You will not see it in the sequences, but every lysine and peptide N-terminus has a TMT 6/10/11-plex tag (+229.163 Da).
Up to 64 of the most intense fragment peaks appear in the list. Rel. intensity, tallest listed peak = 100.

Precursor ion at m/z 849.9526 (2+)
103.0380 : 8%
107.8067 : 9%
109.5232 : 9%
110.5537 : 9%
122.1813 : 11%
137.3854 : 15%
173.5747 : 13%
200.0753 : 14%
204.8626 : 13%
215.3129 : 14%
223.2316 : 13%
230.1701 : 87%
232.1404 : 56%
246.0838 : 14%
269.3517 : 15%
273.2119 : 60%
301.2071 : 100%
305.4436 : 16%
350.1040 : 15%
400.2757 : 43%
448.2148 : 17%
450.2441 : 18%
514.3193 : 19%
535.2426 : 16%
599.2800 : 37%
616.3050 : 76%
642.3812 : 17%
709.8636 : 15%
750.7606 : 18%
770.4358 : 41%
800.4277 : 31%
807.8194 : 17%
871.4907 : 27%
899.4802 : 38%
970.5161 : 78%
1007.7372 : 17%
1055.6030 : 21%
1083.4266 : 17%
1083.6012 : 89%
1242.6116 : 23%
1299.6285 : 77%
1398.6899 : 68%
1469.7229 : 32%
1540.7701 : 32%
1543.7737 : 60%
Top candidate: AVGGQQEALPASEGR - very strong
Mods: only the fixed ones | Elemental formula: C68[13C]4H120N21[15N]O25 | Error: +0.4 ppm | Matched intensity: 68% | Backbone bonds with an ion: 11 of 14 | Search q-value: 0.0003 | Precursor neutral mass: 1697.891 Da
Fragment matches:
ion	m/z
y2	232.1404
y4	448.2148
y6	616.3050
y8	800.4277
y12	1242.6116
y13	1299.6285
y14	1398.6899
b1	301.2071
b2	400.2757
b4	514.3193
b5	642.3812
b6	770.4358
b7	899.4802
b8	970.5161
b9	1083.6012
y6-NH3	599.2800
a1	273.2119
a9	1055.6030
tag ion	230.1701

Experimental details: In terms of species, the sample is from Canis lupus familiaris. The sample: strain: MDCK-II. The digest was prepared with trypsin. Acquisition instrument: Orbitrap Fusion Lumos.